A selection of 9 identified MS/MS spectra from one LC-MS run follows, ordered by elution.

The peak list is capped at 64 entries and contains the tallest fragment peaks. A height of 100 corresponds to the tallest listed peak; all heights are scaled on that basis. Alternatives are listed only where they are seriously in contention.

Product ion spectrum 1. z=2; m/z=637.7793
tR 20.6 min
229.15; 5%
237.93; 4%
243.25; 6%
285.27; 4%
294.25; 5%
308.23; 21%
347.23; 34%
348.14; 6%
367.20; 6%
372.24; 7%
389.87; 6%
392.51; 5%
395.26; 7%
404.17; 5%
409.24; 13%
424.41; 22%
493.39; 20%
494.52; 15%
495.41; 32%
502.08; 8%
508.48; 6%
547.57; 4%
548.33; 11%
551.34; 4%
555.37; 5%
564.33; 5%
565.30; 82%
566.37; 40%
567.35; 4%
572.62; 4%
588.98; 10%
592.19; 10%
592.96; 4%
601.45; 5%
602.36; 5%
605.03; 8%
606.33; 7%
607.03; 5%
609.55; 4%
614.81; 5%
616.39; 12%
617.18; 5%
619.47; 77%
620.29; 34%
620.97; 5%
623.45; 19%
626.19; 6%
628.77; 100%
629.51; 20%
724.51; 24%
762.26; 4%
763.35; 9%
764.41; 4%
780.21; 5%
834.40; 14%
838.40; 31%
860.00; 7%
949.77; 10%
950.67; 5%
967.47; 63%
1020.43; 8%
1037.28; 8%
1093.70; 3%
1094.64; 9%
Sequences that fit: {"FC(+57.02)ENTQAGEGR(+6.02)": "99%"}
Calculated monoisotopic mass: 1273.5453 Da
Observed mass: 1273.544 Da
Residues the ladder does not order: E9-G10
Identified fragments:
- y3, 367.20
- y4, 424.41
- y5, 495.41
- y6, 623.45
- y7, 724.51
- y8, 838.40
- y9, 967.47
- y10++, 564.33
- b2, 308.23
- b4, 551.34
- b10, 1094.64
- y6-NH3, 606.33
- b6-NH3, 763.35
- b7-NH3, 834.40
- b9-NH3, 1020.43
- a3, 409.24
- precursor-H2O++, 628.77
- b6-NH3 isotope, 764.41

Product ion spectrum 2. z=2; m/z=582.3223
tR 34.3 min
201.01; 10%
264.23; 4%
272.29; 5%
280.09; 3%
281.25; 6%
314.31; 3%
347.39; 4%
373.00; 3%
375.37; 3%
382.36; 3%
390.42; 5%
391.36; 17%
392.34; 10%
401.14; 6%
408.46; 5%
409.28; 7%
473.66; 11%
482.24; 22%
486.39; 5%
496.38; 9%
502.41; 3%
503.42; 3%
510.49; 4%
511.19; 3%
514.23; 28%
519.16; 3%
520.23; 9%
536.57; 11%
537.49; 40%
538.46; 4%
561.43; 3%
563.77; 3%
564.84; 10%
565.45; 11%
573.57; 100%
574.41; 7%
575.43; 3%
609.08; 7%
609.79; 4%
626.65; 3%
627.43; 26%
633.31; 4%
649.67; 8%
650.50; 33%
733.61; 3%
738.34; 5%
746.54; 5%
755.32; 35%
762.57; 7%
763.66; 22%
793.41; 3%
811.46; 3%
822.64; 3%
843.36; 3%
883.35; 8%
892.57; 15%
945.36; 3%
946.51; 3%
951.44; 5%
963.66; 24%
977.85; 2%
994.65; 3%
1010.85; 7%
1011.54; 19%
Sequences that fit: {"AEAELLQQQK(+6.02)": "99%"}
Calculated monoisotopic mass: 1162.6289 Da
Observed mass: 1162.630 Da
Residues the ladder does not order: A1-E2
Identified fragments:
- y2, 281.25
- y3, 409.28
- y4, 537.49
- y5, 650.50
- y6, 763.66
- y7, 892.57
- y8, 963.66
- y8++, 482.24
- b2, 201.01
- b3, 272.29
- b4, 401.14
- b5, 514.23
- b6, 627.43
- b7, 755.32
- b8, 883.35
- b9, 1011.54
- y2-NH3, 264.23
- y3-H2O, 391.36
- y4-NH3, 520.23
- y5-NH3, 633.31
- y6-NH3, 746.54
- b5-H2O, 496.38
- b7-NH3, 738.34
- b9-NH3, 994.65
- precursor-H2O++, 573.57
- y4 isotope, 538.46

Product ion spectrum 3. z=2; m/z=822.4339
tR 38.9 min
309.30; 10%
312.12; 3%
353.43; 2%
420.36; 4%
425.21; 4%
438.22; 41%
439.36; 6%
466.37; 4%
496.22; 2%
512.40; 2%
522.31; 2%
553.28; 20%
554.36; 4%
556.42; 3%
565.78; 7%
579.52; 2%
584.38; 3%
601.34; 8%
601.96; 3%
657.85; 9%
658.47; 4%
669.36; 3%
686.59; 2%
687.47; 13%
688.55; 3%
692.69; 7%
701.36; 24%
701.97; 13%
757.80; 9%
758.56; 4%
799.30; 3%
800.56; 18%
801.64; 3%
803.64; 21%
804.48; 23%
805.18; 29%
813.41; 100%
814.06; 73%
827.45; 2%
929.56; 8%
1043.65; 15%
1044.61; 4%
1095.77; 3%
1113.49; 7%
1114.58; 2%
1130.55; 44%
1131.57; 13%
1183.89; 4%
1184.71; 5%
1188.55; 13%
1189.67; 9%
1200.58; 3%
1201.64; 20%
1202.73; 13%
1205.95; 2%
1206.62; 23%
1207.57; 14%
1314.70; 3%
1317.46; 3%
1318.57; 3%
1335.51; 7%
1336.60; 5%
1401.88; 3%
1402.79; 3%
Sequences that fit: {"ELSLASNELK(+6.02)DEGAR(+6.02)": "99%"}
Calculated monoisotopic mass: 1642.8565 Da
Observed mass: 1642.853 Da
Residues the ladder does not order: N7-E8, G13-R15
Identified fragments:
- y3, 309.30
- y4, 438.22
- y5, 553.28
- y6, 687.47
- y7, 800.56
- y9, 1043.65
- y9++, 522.31
- y10, 1130.55
- y10++, 565.78
- y11, 1201.64
- y12, 1314.70
- y12++, 657.85
- y13, 1401.88
- y13++, 701.36
- y14++, 757.80
- b6, 601.34
- b11, 1206.62
- y6-H2O, 669.36
- y10-NH3, 1113.49
- y11-NH3, 1184.71
- b3-H2O, 312.12
- b4-H2O, 425.21
- b5-H2O, 496.22
- b8-NH3, 827.45
- b11-H2O, 1188.55
- precursor-H2O++, 813.41
- y4 isotope, 439.36
- y5 isotope, 554.36
- y6 isotope, 688.55
- y7 isotope, 801.64
- y9 isotope, 1044.61
- y10-NH3 isotope, 1114.58
- y10 isotope, 1131.57
- y11 isotope, 1202.73
- b11 isotope, 1207.57
- y13 isotope, 1402.79

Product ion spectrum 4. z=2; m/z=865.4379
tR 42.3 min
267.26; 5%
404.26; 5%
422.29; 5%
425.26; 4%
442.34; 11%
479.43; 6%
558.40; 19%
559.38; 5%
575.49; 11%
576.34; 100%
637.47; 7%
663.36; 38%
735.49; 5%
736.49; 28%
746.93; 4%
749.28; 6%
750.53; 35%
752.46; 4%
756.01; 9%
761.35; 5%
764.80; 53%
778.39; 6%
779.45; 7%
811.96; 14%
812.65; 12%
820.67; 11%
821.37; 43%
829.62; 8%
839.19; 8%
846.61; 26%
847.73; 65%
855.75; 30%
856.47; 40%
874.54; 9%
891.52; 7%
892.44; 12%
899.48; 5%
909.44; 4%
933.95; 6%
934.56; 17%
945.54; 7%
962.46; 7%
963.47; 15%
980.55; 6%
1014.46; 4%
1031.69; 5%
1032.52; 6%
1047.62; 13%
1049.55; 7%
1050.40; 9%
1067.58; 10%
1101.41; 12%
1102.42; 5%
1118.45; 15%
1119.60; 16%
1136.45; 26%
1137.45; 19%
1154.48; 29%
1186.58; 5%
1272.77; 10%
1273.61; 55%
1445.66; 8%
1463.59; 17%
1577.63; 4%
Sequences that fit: {"SNGPTPELLASSPPDNK(+6.02)": "99%"}
Calculated monoisotopic mass: 1728.8626 Da
Observed mass: 1728.861 Da
Residues the ladder does not order: S1-N2, P4-T5, P6-E7, P14-D15
Identified fragments:
- y2, 267.26
- y4, 479.43
- y5, 576.34
- y6, 663.36
- y7, 750.53
- y8, 821.37
- y9, 934.56
- y10, 1047.62
- y12, 1273.61
- y12++, 637.47
- y14++, 736.49
- y15++, 764.80
- b9, 909.44
- b10, 980.55
- b11, 1067.58
- b12, 1154.48
- b15, 1463.59
- b16, 1577.63
- y5-H2O, 558.40
- y15-H2O++, 756.01
- b8-H2O, 778.39
- b8-NH3, 779.45
- b9-H2O, 891.52
- b9-NH3, 892.44
- b10-H2O, 962.46
- b10-NH3, 963.47
- b11-H2O, 1049.55
- b11-NH3, 1050.40
- b12-H2O, 1136.45
- b15-H2O, 1445.66
- precursor-H2O++, 856.47
- b12-H2O isotope, 1137.45

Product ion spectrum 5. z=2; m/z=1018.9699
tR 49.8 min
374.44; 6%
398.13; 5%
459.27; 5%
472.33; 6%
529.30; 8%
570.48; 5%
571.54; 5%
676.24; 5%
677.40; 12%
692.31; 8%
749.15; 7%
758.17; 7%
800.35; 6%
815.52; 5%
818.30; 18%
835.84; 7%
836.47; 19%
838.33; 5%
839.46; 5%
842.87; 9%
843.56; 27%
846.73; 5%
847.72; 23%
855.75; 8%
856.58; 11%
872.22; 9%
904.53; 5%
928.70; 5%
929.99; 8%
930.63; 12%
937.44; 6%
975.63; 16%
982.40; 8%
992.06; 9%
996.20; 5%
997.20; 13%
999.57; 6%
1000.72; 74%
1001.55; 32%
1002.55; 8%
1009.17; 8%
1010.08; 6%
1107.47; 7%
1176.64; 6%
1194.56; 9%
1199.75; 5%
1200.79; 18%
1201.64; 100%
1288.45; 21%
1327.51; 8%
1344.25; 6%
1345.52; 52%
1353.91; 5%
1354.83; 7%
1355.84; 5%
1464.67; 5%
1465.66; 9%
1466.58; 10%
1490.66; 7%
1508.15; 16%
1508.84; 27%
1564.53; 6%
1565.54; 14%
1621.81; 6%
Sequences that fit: {"ASEQIYGSPSSSPYEC(+57.02)LR(+6.02)": "90%"}
Calculated monoisotopic mass: 2035.9252 Da
Observed mass: 2035.925 Da
Residues the ladder does not order: A1-Q4, P9-S11, P13-R18
Identified fragments:
- y6, 843.56
- y7, 930.63
- y10, 1201.64
- y11, 1288.45
- y12, 1345.52
- y13, 1508.84
- y14, 1621.81
- b5, 529.30
- b6, 692.31
- b8, 836.47
- b11, 1107.47
- b12, 1194.56
- y8-H2O, 999.57
- y13-H2O, 1490.66
- b4-H2O, 398.13
- b8-H2O, 818.30
- b12-H2O, 1176.64

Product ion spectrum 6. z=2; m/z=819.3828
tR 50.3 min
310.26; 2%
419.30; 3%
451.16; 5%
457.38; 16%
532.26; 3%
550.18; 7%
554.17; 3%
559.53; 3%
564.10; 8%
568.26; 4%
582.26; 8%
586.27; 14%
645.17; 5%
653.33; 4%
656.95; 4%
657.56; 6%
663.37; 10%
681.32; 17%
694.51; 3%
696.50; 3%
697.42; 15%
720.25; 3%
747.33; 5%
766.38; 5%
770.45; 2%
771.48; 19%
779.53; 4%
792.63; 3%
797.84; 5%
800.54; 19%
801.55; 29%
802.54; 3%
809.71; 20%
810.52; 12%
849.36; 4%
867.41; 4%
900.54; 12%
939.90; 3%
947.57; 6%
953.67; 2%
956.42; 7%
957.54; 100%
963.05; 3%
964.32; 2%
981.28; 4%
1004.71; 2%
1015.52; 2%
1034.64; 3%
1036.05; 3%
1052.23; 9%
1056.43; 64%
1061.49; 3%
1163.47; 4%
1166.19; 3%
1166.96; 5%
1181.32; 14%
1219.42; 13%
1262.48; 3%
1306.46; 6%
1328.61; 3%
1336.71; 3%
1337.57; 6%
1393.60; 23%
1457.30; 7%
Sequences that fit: {"MISSYVGENAEFER(+6.02)": "99%"}
Calculated monoisotopic mass: 1636.7499 Da
Observed mass: 1636.751 Da
Residues the ladder does not order: M1-I2, E13-R14
Identified fragments:
- y2, 310.26
- y3, 457.38
- y4, 586.27
- y6, 771.48
- y7, 900.54
- y8, 957.54
- y9, 1056.43
- y10, 1219.42
- y11, 1306.46
- y12, 1393.60
- y12++, 697.42
- b4, 419.30
- b5, 582.26
- b6, 681.32
- b8, 867.41
- b9, 981.28
- b10, 1052.23
- b11, 1181.32
- b12, 1328.61
- y4-H2O, 568.26
- b5-H2O, 564.10
- b6-H2O, 663.37
- b7-H2O, 720.25
- b8-H2O, 849.36
- b9-NH3, 964.32
- b11-H2O, 1163.47
- a5, 554.17
- a6, 653.33

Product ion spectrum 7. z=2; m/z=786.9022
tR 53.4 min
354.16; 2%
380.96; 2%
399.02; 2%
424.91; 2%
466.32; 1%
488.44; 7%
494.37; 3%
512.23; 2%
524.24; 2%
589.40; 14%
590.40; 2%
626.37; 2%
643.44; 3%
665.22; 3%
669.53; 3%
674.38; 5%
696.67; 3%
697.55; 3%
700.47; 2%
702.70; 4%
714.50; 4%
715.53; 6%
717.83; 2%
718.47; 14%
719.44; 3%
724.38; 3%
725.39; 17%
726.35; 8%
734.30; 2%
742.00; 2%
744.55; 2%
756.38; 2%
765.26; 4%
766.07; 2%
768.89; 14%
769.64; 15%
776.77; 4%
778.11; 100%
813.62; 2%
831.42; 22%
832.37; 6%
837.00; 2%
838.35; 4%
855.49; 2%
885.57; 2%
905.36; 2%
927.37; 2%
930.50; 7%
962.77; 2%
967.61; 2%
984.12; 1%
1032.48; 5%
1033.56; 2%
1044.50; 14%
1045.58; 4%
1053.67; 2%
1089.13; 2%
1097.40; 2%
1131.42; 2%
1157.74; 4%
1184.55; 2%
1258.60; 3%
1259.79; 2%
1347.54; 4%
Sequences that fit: {"QGETLNVLETGYSR(+6.02)": "99%"}
Calculated monoisotopic mass: 1571.7887 Da
Observed mass: 1571.790 Da
Residues the ladder does not order: Q1-E3, G11-R14
Identified fragments:
- y4, 488.44
- y5, 589.40
- y6, 718.47
- y7, 831.42
- y8, 930.50
- y9, 1044.50
- y10, 1157.74
- y11, 1258.60
- b6, 643.44
- b8, 855.49
- b5-NH3, 512.23
- b6-NH3, 626.37
- b7-H2O, 724.38
- b7-NH3, 725.39
- b9-NH3, 967.61
- precursor-H2O++, 778.11
- y5 isotope, 590.40
- y6 isotope, 719.44
- b7-NH3 isotope, 726.35
- y7 isotope, 832.37
- y9 isotope, 1045.58
- y11 isotope, 1259.79

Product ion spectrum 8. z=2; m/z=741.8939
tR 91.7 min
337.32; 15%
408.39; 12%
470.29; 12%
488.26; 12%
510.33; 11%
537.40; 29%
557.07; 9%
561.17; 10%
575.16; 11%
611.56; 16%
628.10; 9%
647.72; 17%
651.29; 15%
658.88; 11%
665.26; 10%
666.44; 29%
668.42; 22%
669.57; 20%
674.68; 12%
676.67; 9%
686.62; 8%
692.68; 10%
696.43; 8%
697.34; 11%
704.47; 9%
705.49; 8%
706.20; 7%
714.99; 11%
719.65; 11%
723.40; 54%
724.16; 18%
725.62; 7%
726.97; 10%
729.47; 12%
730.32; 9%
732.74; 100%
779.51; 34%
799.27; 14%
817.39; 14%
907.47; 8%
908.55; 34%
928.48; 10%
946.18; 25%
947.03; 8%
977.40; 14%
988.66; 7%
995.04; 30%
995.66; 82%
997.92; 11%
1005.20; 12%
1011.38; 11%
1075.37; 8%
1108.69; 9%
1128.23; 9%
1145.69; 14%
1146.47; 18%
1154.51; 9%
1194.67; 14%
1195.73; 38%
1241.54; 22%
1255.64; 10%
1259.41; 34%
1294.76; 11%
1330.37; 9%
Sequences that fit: {"GMVSLSEIEEALAK(+6.02)": "99%"}
Calculated monoisotopic mass: 1481.7743 Da
Observed mass: 1481.773 Da
Residues the ladder does not order: G1-M2, A13-K14
Identified fragments:
- y3, 337.32
- y4, 408.39
- y5, 537.40
- y6, 666.44
- y7, 779.51
- y8, 908.55
- y9, 995.66
- y10, 1108.69
- y11, 1195.73
- y12, 1294.76
- b5, 488.26
- b6, 575.16
- b7, 704.47
- b8, 817.39
- b10, 1075.37
- b11, 1146.47
- b12, 1259.41
- b5-H2O, 470.29
- b9-H2O, 928.48
- b12-H2O, 1241.54
- precursor-H2O++, 732.74

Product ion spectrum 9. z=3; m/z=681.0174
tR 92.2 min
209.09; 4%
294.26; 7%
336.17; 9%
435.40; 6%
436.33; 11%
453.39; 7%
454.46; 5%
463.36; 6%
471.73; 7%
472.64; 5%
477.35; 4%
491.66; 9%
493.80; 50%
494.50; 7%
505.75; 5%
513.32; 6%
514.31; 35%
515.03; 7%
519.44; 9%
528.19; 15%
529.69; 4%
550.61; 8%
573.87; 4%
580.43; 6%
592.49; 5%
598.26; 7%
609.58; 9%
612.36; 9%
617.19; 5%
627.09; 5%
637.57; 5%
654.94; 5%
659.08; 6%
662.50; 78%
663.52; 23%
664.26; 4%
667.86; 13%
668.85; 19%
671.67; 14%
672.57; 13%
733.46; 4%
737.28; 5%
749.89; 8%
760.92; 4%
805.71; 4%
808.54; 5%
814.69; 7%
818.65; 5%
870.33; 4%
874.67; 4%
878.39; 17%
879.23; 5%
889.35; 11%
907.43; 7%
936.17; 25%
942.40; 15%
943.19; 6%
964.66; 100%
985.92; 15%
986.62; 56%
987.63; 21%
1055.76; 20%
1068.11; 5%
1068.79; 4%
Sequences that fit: {"IGDQEFDHLPALLEFYK(+6.02)": "99%"}
Calculated monoisotopic mass: 2040.0300 Da
Observed mass: 2040.030 Da
Residues the ladder does not order: G2-D3, F6-H8, F15-K17
Identified fragments:
- y3, 463.36
- y4, 592.49
- y6, 818.65
- y7, 889.35
- y8, 986.62
- y8++, 493.80
- y9++, 550.61
- y12++, 749.89
- y13++, 814.69
- y14++, 878.39
- y16++, 964.66
- b8, 942.40
- b8++, 471.73
- b9++, 528.19
- b11++, 612.36
- b12++, 668.85
- b9-H2O++, 519.44
- y11-NH3++ or y11-H2O++, 667.86
- y15++ or b16-H2O++, 936.17
- y8 isotope, 987.63

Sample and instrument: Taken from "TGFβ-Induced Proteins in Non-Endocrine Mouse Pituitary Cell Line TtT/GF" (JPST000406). The sample is from Mus musculus. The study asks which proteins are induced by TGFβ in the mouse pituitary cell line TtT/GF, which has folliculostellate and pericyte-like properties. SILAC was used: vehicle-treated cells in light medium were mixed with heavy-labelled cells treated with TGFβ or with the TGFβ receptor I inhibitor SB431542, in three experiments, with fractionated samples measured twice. The sample: strain: TtT/GF; material: cultured cells; silac mix: vehicle (light) and SB431542 TGFβ receptor I inhibitor (heavy); fraction: fraction 3. The sample was digested using trypsin. The experiment used LTQ Orbitrap as its mass spectrometer. The fragment scans are low resolution (about ±0.5 m/z).